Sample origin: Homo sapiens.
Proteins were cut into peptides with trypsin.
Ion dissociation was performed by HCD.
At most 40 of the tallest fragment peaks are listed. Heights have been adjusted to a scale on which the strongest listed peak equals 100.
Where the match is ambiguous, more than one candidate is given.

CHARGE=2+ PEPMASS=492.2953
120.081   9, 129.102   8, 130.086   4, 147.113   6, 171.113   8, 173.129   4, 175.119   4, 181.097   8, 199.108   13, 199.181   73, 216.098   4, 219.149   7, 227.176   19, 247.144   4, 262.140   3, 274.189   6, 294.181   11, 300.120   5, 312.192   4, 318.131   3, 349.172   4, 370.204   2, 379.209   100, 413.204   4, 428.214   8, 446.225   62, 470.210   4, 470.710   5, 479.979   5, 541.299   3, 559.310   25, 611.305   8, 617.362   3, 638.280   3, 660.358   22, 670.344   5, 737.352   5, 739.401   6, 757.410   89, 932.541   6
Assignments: y1-H2O 129.102, y1-NH3 130.086, y1 147.113, int(PT-CO) 171.113, int(PT-H2O) 181.097, int(PT) 199.108, a2 199.181, b2 227.176, y2 262.140, int(IPT-H2O) 294.181, int(PSD) 300.120, int(IPT) 312.192, y3 349.172, y7-H2O^2 370.204, y7^2 379.209, int(LPSD) 413.204, y4-H2O 428.214, y4 446.225, y5-H2O 541.299, y5 559.310, int(PTLPSD) 611.305, y6 660.358, y7-H2O 739.401, y7 757.410
Ranking:
1. IIPTLPSDK (99%)
Modifications: none | Formula: C45H78N10O14 | Calculated monoisotopic mass: 982.5699 Da | Precursor mass error: +6.2 ppm | Explained intensity: 86% | Bonds covered: 7 of 8 | Order taken from the database: none